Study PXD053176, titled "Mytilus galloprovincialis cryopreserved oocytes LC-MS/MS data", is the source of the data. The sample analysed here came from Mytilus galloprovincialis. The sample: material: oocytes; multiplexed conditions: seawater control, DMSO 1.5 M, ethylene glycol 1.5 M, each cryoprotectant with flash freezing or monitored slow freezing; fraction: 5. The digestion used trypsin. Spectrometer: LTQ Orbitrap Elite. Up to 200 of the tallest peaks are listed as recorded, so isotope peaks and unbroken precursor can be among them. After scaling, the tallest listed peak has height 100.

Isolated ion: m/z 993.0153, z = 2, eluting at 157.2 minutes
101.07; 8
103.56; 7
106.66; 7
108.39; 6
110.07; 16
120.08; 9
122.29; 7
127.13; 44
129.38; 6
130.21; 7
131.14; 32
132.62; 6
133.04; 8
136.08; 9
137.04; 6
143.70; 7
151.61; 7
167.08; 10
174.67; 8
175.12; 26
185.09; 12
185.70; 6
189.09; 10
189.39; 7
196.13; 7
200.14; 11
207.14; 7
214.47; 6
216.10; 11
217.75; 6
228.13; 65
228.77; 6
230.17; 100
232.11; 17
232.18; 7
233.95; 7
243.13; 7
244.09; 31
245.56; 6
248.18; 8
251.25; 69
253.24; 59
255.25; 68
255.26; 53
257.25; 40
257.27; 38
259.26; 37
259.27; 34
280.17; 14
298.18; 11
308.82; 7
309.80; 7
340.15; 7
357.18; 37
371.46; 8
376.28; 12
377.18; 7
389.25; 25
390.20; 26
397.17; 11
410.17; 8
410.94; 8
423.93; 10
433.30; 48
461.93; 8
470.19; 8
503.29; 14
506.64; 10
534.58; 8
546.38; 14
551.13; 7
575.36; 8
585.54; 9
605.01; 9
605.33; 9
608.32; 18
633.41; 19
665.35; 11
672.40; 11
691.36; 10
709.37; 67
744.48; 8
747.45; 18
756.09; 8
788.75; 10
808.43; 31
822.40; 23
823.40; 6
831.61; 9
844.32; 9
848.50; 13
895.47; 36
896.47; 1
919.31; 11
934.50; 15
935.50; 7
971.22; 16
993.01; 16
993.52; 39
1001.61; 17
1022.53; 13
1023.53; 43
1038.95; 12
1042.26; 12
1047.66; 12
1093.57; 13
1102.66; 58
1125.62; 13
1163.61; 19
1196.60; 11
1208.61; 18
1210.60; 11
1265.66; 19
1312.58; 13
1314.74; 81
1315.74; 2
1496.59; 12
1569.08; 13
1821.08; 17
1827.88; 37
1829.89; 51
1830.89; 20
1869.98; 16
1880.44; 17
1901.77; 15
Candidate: [TMT6plex]-C[Carbamidomethyl]LFGDLSTSAVTDTLR, 90%
Mods: a TMT 6/10/11-plex tag on the N-terminus and carbamidomethylation on C1 | Chemical formula: C82[13C]4H142N21[15N]O29S | Explained intensity: 17% | Cleavages seen: 8 of 15 | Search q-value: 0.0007 | Measured neutral mass: 1984.016 Da
Assigned peaks:
mz,ion
120.08,immonium F
127.13,tag reporter
131.14,tag reporter
133.04,immonium C(cam)
175.12,y1
230.17,cleaved tag
389.25,y3
390.20,b1
503.29,b2
605.33,y5
822.40,b5
823.40,b5 isotope
993.01,p(2+)
1022.53,b7
1163.61,y11
1210.60,b9
Looks chimeric with: [TMT6plex]-YSGATVSQPSLVISNAGNSDESFYVC[Carbamidomethyl]SATNSIGK[TMT6plex], 4+, precursor 993.00. Ions: y1 376.28, y2 433.30, y3 546.38, b4 608.32, y4 633.41, b5 709.37, y5 747.45, y6 848.50, b7 895.47, b8 1023.53